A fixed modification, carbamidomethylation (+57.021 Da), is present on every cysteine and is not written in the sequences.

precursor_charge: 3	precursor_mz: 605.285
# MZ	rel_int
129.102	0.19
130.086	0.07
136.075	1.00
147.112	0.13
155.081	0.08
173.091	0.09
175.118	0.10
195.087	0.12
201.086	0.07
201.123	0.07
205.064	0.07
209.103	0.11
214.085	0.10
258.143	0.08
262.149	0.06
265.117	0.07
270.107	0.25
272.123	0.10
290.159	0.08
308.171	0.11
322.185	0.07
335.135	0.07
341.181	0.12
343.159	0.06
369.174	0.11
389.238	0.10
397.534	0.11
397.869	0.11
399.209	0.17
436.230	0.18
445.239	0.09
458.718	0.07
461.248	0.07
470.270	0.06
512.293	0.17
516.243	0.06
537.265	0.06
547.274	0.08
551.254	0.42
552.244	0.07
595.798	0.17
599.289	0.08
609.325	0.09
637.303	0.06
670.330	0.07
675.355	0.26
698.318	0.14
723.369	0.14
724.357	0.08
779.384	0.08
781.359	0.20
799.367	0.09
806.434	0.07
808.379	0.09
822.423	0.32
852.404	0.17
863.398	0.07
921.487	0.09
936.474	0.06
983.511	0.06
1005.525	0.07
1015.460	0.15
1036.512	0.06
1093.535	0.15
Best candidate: HGIQDFTYENGYLEK
Estimated confidence: secure, 99%
Other contenders: none found
Chemical formula: C82H116N20O27
Monoisotopic mass: 1812.8319 Da
Matched intensity: 47%
Bond coverage: 11 of 14
Precursor neutral mass: 1812.833 Da
Matched peaks: 147.11 is y1, 389.24 is y3, 609.33 is y5, 723.37 is y6, 852.40 is y7, 1015.46 is y8, 195.09 is b2, 308.17 is b3, 436.23 is b4, 551.25 is b5, 698.32 is b6, 799.37 is b7, 129.10 is y1-H2O, 130.09 is y1-NH3, 258.14 is y2-H2O, 290.16 is b3-H2O, 781.36 is b7-H2O, 670.33 is a6, 599.29 is p-H2O+++, 265.12 is int(TY), 335.14 is int(NGY), 136.08 is immonium Y

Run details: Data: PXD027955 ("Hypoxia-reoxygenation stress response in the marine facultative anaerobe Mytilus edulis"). Origin (species): Mytilus edulis. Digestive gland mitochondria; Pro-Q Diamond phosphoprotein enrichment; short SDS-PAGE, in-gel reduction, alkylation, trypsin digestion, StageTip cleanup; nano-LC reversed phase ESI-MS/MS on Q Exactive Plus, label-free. Experimental condition: material: digestive gland mitochondria; extract: phosphoprotein enrichment; treatment: hypoxia-reoxygenation (10 min anoxia, 15 min reoxygenation). Proteins were subjected to digestion with trypsin.